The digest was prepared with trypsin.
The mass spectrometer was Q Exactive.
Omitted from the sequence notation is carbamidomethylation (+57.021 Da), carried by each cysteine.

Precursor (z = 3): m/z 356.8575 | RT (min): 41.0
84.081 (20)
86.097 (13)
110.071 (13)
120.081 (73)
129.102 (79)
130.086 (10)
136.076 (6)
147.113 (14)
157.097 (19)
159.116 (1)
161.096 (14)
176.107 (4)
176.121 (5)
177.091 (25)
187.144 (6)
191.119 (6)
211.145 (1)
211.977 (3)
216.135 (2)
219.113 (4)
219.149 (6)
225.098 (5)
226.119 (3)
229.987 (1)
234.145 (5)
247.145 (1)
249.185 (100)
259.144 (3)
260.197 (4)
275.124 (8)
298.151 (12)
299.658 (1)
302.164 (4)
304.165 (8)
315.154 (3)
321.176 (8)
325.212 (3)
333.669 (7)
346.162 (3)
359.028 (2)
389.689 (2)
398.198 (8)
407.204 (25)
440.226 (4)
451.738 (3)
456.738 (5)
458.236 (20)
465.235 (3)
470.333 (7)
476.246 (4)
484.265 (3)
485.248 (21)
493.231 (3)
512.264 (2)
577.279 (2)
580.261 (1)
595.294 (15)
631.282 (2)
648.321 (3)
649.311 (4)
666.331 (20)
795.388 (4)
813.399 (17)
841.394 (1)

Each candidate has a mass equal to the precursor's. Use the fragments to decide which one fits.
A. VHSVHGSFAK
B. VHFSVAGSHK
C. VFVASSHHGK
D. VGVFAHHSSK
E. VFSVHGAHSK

D.

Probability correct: 99%
Peak assignments:
m/z 147.11: y1 +K
m/z 234.15: y2 +S
m/z 321.18: y3 +S
m/z 458.24: y4 +H
m/z 595.29: y5 +H
m/z 298.15: y5^2
m/z 666.33: y6 +A
m/z 333.67: y6^2
m/z 813.40: y7 +F
m/z 407.20: y7^2
m/z 456.74: y8^2 +V
m/z 485.25: y9^2 +G
m/z 157.10: b2 +VG
m/z 130.09: y1-NH3
m/z 216.14: y2-H2O
m/z 440.23: y4-H2O
m/z 577.28: y5-H2O
m/z 648.32: y6-H2O
m/z 649.31: y6-NH3
m/z 795.39: y7-H2O
m/z 398.20: y7-H2O^2
m/z 476.25: y9-H2O^2
m/z 129.10: a2
m/z 191.12: int. FA-CO
m/z 219.11: int. FA
m/z 219.15: int. VF-CO
m/z 225.10: int. HS
m/z 247.15: int. VF
m/z 275.12: int. HH
m/z 304.17: int. GVF
m/z 346.16: int. AHH
m/z 493.23: int. FAHH
m/z 84.08: Imm-K-NH3
m/z 110.07: Imm-H
m/z 120.08: Imm-F